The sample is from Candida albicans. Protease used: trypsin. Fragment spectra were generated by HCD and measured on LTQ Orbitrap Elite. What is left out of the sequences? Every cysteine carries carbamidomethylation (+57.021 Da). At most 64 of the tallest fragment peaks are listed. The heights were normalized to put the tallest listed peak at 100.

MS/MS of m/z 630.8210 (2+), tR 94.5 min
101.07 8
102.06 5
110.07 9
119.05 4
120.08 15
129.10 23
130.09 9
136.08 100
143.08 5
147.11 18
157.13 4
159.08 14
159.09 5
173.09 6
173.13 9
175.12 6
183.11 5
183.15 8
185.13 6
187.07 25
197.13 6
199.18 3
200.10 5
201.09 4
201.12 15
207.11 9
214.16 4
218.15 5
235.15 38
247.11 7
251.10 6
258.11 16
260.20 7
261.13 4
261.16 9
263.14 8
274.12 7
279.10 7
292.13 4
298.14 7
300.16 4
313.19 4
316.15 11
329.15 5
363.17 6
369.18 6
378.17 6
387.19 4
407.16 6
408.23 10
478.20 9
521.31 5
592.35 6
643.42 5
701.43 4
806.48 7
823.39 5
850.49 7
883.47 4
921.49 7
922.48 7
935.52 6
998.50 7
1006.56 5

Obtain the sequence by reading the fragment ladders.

Precursor: m/z 630.8210; charge: 2+; neutral mass: 1259.627 Da.

y ions, from the C-terminus, starting at water plus a proton (19.018):
y1 147.11: +128.09 = K
y2 261.16: +114.05 = N
y3 408.23: +147.07 = F
y4 521.31: +113.08 = L/I
y5 592.35: +71.04 = A
y7 883.47: +291.12 = a gap, perhaps Q + Y
y8 998.50: +115.03 = D
What is left from the last y ion to MH+: 262.13 = a gap, perhaps V + Y

b series | from N-terminus | start H+ (1.007):
b2 263.14: +262.13 = a gap, perhaps V + Y
b3 378.17: +115.03 = D

These singly charged ions give only part of the sequence: [262.13 Da]D[291.12 Da]ALFNK. L = Leu or Ile.

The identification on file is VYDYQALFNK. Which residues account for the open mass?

VY accounts for the 262.13 gap (calc. 262.132).
YQ accounts for the 291.12 gap (calc. 291.122).
Calculated mass 1259.619 Da; observed 1259.627 Da.

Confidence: 99%
Matched peaks: y1 at 147.11 | y2 at 261.16 | y3 at 408.23 | y4 at 521.31 | y5 at 592.35 | y7 at 883.47 | y8 at 998.50 | b2 at 263.14 | b3 at 378.17 | y1-H2O at 129.10 | y1-NH3 at 130.09 | a2 at 235.15 | int. QAL at 313.19 | int. YQA at 363.17 | int. DYQ at 407.16 | int. DYQA at 478.20 | imm. Q at 101.07 | imm. F at 120.08 | imm. Y at 136.08